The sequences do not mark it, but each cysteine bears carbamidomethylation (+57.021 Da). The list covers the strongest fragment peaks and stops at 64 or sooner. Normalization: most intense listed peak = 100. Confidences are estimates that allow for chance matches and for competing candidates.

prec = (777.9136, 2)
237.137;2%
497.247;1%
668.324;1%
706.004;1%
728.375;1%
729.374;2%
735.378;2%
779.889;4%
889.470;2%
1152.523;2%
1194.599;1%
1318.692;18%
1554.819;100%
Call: VHPEGK[hydroxyisobutyryl]FVVDVDK (prob. 30%) / VHPEGKFVVDVDK[hydroxyisobutyryl] (prob. 10%)
Observed mass: 1553.813 Da
Annotated peaks for the first candidate:
1554.82 p
1318.69 y11
237.14 b2
1194.60 b10
728.38 y12++

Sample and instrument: The sample comes from Mus musculus. Sample conditions: material: kidney. Digestion enzyme: trypsin. These spectra were measured on timsTOF Pro. These are deconvoluted peaks, so an ion of higher charge, the precursor included, can appear at its 1+ m/z.